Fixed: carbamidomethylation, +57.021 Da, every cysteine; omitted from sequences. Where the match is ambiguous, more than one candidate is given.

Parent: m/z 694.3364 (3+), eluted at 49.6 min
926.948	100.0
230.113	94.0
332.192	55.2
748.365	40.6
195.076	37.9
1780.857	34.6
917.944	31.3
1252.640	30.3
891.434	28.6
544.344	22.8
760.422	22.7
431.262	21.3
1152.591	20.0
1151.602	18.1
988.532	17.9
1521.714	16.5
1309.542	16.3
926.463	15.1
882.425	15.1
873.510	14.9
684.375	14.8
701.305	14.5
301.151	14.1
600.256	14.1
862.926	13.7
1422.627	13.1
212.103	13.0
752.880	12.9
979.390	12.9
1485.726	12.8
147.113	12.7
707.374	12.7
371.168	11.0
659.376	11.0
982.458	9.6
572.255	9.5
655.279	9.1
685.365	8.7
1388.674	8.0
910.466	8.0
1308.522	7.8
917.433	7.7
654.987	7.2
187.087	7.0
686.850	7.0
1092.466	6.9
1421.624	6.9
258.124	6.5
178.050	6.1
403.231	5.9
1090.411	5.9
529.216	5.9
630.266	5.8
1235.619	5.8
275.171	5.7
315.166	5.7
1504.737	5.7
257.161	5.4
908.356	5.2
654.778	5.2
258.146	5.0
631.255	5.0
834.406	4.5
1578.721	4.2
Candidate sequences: {"TQAGGYGGHTYDITDLVGQK": 0.99}
Modifications: none | Chemical formula: C90H137N25O32 | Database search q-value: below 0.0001 | Protein: Exo-1,4-beta-D-glucosaminidase (SMACR_05835, A0A8S8ZJT7) | Location: 151-170 | Observed mass: 2079.987 Da | Order taken from the database: T1-Q2, G4-H9
Peaks accounted for:
926.948	100.0 [?]
230.113	94.0 [b2]
332.192	55.2 [y3]
748.365	40.6 [?]
195.076	37.9 [?]
1780.857	34.6 [y17]
917.944	31.3 [y18-NH3++]
1252.640	30.3 [y11]
891.434	28.6 [?]
544.344	22.8 [y5]
760.422	22.7 [y7]
431.262	21.3 [y4]
1152.591	20.0 [?]
1151.602	18.1 [y10]
988.532	17.9 [y9]
1521.714	16.5 [?]
1309.542	16.3 [?]
926.463	15.1 [y18++]
882.425	15.1 [y17-NH3++]
873.510	14.9 [y8]
684.375	14.8 [?]
701.305	14.5 [?]
301.151	14.1 [b3]
600.256	14.1 [?]
862.926	13.7 [?]
1422.627	13.1 [b14]
212.103	13.0 [b2-H2O]
752.880	12.9 [?]
979.390	12.9 [?]
1485.726	12.8 [y14-H2O]
147.113	12.7 [y1]
707.374	12.7 [?]
371.168	11.0 [?]
659.376	11.0 [y6]
982.458	9.6 [?]
572.255	9.5 [?]
655.279	9.1 [?]
685.365	8.7 [?]
1388.674	8.0 [?]
910.466	8.0 [?]
1308.522	7.8 [?]
917.433	7.7 [y18-H2O++]
654.987	7.2 [?]
187.087	7.0 [?]
686.850	7.0 [y12-NH3++]
1092.466	6.9 [?]
1421.624	6.9 [?]
258.124	6.5 [?]
178.050	6.1 [?]
403.231	5.9 [?]
1090.411	5.9 [?]
529.216	5.9 [?]
630.266	5.8 [?]
1235.619	5.8 [y11-NH3]
275.171	5.7 [y2]
315.166	5.7 [y3-NH3]
1504.737	5.7 [?]
257.161	5.4 [y2-H2O]
908.356	5.2 [?]
654.778	5.2 [?]
258.146	5.0 [y2-NH3]
631.255	5.0 [?]
834.406	4.5 [?]
1578.721	4.2 [?]

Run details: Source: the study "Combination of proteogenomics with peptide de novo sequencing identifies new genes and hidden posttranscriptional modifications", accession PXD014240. The analysed material came from Sordaria macrospora. Sample conditions: strain: R19027 (wild type); genotype: wild type; genome: PRJNA391581; material: mycelium; time: 7 days; medium: BMM liquid medium; method: trypsin digestion, pH 8. Digested with trypsin.